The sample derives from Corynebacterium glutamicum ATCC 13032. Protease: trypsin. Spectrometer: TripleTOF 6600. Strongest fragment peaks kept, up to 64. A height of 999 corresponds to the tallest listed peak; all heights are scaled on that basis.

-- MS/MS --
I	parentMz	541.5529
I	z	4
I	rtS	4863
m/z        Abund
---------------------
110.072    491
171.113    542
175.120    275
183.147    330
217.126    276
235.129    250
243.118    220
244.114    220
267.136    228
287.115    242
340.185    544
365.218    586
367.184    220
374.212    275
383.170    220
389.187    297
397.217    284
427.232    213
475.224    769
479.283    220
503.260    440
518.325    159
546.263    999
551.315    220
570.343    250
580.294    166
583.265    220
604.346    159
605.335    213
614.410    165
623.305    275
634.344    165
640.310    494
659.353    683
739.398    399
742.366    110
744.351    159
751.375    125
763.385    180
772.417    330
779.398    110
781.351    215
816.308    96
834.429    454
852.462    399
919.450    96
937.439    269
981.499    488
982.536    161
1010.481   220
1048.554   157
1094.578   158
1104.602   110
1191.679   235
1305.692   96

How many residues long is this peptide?
It has 19 residues.

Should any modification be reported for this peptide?
Modifications to report: none.

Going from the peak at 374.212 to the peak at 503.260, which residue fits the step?
The gap is 129.048, which matches glutamate (E), residue mass 129.043.

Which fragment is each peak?
175.120: y1, 374.212: y3, 503.260: y4, 640.310: y5, 739.398: y6, 852.462: y7, 981.499: y8, 1094.578: y9, 1305.692: y11, 340.185: internal PIE, 110.072: H immonium

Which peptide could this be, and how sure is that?
KTALSLPFNPIELVHEAQR [confident, 99%]

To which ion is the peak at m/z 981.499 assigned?
m/z 981.499 is assigned as y8, that is, the last 8 residues (ELVHEAQR), charge 1+.

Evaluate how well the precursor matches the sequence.
The deviation from the calculated m/z of 541.5535 is -1.1 ppm.

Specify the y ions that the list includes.
y1, y3, y4, y5, y6, y7, y8, y9 and y11.